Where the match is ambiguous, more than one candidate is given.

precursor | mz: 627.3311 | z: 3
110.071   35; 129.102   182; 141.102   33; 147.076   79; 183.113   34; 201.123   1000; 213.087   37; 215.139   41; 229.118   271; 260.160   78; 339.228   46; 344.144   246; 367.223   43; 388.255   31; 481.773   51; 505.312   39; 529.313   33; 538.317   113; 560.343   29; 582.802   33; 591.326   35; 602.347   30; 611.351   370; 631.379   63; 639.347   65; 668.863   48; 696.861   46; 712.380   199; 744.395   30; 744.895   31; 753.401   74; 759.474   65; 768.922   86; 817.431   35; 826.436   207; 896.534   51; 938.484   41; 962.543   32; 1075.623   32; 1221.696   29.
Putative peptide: DIDLSDPDLHKAATKIQ
Assignment confidence: 99%
Mods: none
Formula: C81H134N22O29
Theoretical neutral mass: 1878.9687 Da
Mass error: +1.5 ppm
Intensity explained: 76%
Backbone bonds with an ion: 13 of 16
Species: Diaphorina citri
Observed mass: 1878.971 Da
Identified fragments:
110.071   35 <imm H>; 129.102   182 <none>; 141.102   33 <none>; 147.076   79 <y1>; 183.113   34 <none>; 201.123   1000 <a2>; 213.087   37 <int. DP>; 215.139   41 <none>; 229.118   271 <b2>; 260.160   78 <y2>; 339.228   46 <none>; 344.144   246 <b3>; 367.223   43 <none>; 388.255   31 <y3>; 481.773   51 <none>; 505.312   39 <y9++>; 529.313   33 <none>; 538.317   113 <none>; 560.343   29 <y5>; 582.802   33 <none>; 591.326   35 <int. PDLHK>; 602.347   30 <y11-H2O++>; 611.351   370 <y11++>; 631.379   63 <y6>; 639.347   65 <none>; 668.863   48 <y12++>; 696.861   46 <none>; 712.380   199 <y13++>; 744.395   30 <none>; 744.895   31 <none>; 753.401   74 <none>; 759.474   65 <y7>; 768.922   86 <y14++>; 817.431   35 <y15-H2O++>; 826.436   207 <y15++>; 896.534   51 <y8>; 938.484   41 <none>; 962.543   32 <none>; 1075.623   32 <none>; 1221.696   29 <y11>.

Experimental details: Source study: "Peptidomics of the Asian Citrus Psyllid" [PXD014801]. The sample analysed here came from Diaphorina citri. Protease treatment was omitted before the peptides were measured. Analysis was carried out on Orbitrap Fusion Lumos.